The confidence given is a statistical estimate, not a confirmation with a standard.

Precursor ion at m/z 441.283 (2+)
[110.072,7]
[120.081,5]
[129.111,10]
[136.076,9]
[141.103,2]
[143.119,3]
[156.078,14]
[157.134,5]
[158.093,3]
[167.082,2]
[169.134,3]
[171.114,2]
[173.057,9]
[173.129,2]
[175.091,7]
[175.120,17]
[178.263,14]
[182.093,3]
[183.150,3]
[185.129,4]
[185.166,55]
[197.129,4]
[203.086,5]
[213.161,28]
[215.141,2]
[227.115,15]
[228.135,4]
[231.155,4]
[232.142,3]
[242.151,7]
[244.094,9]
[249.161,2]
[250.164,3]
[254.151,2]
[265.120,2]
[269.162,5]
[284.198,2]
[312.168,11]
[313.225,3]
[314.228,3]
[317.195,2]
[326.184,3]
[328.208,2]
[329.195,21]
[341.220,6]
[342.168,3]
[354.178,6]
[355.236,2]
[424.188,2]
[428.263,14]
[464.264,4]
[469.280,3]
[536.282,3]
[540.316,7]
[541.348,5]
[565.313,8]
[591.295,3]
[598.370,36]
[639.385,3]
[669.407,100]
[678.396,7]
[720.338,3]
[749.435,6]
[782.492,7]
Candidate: VLAGLVPGR
Estimated confidence: 0.99
PTMs: none | Calculated monoisotopic mass: 880.5494 Da | Matched intensity: 62% | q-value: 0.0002 | Species: Rhizobium etli | Order not fixed by the main ion series: none
Annotation:
| m/z | ion |
|---|---|
| 175.120 | y1 |
| 232.142 | y2 |
| 329.195 | y3 |
| 428.263 | y4 |
| 541.348 | y5 |
| 598.370 | y6 |
| 669.407 | y7 |
| 782.492 | y8 |
| 213.161 | b2 |
| 284.198 | b3 |
| 341.220 | b4 |
| 158.093 | y1-NH3 |
| 312.168 | y3-NH3 |
| 185.166 | a2 |
| 313.225 | a4 |
| 143.119 | int(GL-CO) |
| 157.134 | int(LA-CO) |
| 169.134 | int(VP-CO) |
| 171.114 | int(GL) |
| 185.129 | int(LA) |
| 197.129 | int(VP) |
| 242.151 | int(LAG) |
| 254.151 | int(VPG) |
| 355.236 | int(LAGL) |
Looks chimeric with: MALTFAAR (2+), giving b2 203.086, y3 317.195, y4 464.264, y5 565.313, y6 678.396, y7 749.435

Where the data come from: The origin of the sample is Rhizobium etli CFN 42. Conditions of this sample: strain: CFN42; material: bacteroids from root nodules; setting: symbiosis with Phaseolus vulgaris; time: 18 days post-inoculation. Proteolytic enzyme: trypsin. Peptides were fragmented with HCD and the spectra were recorded on LTQ.